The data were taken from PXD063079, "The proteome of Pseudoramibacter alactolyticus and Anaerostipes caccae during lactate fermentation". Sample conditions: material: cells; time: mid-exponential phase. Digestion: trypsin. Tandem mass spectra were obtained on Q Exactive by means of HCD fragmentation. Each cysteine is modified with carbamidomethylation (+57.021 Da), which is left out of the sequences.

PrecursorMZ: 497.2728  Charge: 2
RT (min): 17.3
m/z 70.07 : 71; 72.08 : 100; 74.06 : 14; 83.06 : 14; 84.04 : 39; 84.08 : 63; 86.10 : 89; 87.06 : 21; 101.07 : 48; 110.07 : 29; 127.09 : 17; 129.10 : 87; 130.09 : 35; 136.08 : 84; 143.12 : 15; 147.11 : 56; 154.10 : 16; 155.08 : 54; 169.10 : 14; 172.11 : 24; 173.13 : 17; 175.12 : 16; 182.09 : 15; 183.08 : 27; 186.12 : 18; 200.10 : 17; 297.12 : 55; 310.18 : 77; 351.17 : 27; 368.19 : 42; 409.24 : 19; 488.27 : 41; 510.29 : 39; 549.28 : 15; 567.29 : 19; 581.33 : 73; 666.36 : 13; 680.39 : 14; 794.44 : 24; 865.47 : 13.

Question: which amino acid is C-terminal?
That is lysine (K).

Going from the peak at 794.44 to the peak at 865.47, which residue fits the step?
Peak-to-peak difference 71.03; matches alanine (A), residue mass 71.04.

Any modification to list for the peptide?
No, there is none to report.

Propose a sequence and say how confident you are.
QANVATVYK
Match confidence: confident, 99%
Not ruled out: n/a

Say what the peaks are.
147.11	y1
310.18	y2
409.24	y3
510.29	y4
581.33	y5
680.39	y6
794.44	y7
865.47	y8
200.10	b2
129.10	y1-H2O
130.09	y1-NH3
182.09	b2-H2O
183.08	b2-NH3
297.12	b3-NH3
567.29	b6-H2O
666.36	b7-H2O
101.07	a1
172.11	a2
488.27	prec-H2O(2+)
72.08	Imm-V
74.06	Imm-T
84.04	Imm-Q-NH3
84.08	Imm-K-NH3
87.06	Imm-N
136.08	Imm-Y

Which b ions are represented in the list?
b2.

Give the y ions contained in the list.
y1, y2, y3, y4, y5, y6, y7 and y8.

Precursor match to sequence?
The m/z calculates to 497.2718, so the error is +2.0 ppm.